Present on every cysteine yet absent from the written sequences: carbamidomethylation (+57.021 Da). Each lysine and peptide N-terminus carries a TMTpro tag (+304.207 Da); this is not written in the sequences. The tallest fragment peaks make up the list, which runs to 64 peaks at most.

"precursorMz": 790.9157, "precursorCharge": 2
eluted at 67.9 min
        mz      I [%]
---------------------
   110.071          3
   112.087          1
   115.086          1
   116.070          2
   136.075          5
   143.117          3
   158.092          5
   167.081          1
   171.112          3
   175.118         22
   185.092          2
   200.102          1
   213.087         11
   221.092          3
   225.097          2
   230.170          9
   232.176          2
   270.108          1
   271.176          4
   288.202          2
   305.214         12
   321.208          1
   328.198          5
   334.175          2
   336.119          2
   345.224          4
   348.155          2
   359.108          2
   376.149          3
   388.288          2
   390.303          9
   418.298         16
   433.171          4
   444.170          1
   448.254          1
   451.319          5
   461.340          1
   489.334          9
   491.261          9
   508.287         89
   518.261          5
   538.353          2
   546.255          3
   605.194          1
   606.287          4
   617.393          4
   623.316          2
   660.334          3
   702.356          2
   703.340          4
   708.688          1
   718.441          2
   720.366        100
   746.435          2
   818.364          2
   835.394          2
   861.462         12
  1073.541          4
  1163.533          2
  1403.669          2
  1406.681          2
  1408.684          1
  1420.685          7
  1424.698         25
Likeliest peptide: LAQEDPDYGLR, confident
Formula: C63[13C]7H110N16[15N]2O23
Calculated monoisotopic mass: 1579.8167 Da
Precursor mass error: +0.1 ppm
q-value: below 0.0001
From protein: Catalase (Cat, P24270)
Neutral mass: 1579.817 Da
Fragment annotation:
720.37: y(6)
508.29: y(4)
175.12: y(1)
418.30: b(1)
305.21: cleaved tag
861.46: b(5)
213.09: int(DP)
491.26: y(4)-17
390.30: a(1)
489.33: b(2)
158.09: y(1)-17
328.20: y(3)-17
136.08: immonium Y
433.17: int(PDYG)
703.34: y(6)-17
345.22: y(3)
617.39: b(3)
1073.54: b(7)
606.29: y(5)-17
271.18: y(2)-17
143.12: int(GL-28)
221.09: int(YG)
546.26: int(PDYGL)
171.11: int(GL)
376.15: int(PDY)
185.09: int(DP-28)
334.18: int(YGL)
1163.53: y(10)
718.44: a(4)
288.20: y(2)
835.39: y(7)
336.12: int(DYG)
746.44: b(4)
818.36: y(7)-17
702.36: y(6)-18
623.32: y(5)
112.09: immonium R-17
200.10: int(AQ)
444.17: int(AQED)
461.34: a(2)

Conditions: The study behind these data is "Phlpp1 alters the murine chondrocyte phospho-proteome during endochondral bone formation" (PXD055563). The specimen is from Mus musculus. Recorded for this sample: material: chondrocytes; extract: total protein (unenriched); fraction: 05. Proteolysis was carried out with trypsin. MS used: Orbitrap Fusion Lumos.